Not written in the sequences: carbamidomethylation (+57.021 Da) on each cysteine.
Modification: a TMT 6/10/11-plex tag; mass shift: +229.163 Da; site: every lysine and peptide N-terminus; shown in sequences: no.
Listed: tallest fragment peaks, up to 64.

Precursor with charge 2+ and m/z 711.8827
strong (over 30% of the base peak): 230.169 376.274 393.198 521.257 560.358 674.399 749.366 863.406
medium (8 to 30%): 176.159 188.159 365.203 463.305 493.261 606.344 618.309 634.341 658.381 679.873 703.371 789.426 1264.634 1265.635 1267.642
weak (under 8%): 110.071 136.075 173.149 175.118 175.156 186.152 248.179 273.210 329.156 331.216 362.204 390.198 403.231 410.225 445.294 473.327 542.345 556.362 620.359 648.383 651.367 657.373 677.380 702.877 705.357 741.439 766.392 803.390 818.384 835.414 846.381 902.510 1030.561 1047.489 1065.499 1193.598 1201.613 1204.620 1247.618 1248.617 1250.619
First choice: M[Dioxidation]QLDNPSK, probability 0.90
Elemental formula: C54[13C]8H105N13[15N]2O20S
Theoretical neutral mass: 1421.7590 Da
Precursor mass error: -5.7 ppm
Explained intensity: 68%
Bond coverage: 7 of 7
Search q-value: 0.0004
From protein: Acetyl-CoA carboxylase 1 (Acaca, Q5SWU9)
Protein positions: 817-824
Species: Mus musculus
Neutral mass: 1421.751 Da
Stretches of unproven order: none
Annotated peaks: 230.17 [tag ion] | 749.37 [b4] | 560.36 [y3] | 674.40 [y4] | 393.20 [b1] | 376.27 [y1] | 863.41 [b5] | 521.26 [b2] | 703.37 [p-NH3^2+] | 634.34 [b3] | 493.26 [a2] | 789.43 [y5] | 463.31 [y2] | 365.20 [a1] | 606.34 [a3] | 902.51 [y6] | 702.88 [p-H2O^2+] | 657.37 [y4-NH3] | 1047.49 [b7] | 542.35 [y3-H2O] | 846.38 [b5-NH3] | 1030.56 [y7] | 835.41 [a5] | 445.29 [y2-H2O]

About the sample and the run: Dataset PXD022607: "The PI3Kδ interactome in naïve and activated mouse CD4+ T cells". The specimen is from Mus musculus. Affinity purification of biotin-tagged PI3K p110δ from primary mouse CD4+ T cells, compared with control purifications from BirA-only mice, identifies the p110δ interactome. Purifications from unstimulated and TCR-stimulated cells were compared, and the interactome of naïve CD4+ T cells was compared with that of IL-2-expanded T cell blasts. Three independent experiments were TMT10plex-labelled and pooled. Experimental condition: material: CD4+ T cell blasts; extract: streptavidin affinity purification; mixed: p110δ-AviTag vs control pull-down, unstimulated vs TCR-stimulated. Cleaved with trypsin. Setup: Q Exactive Plus, HCD.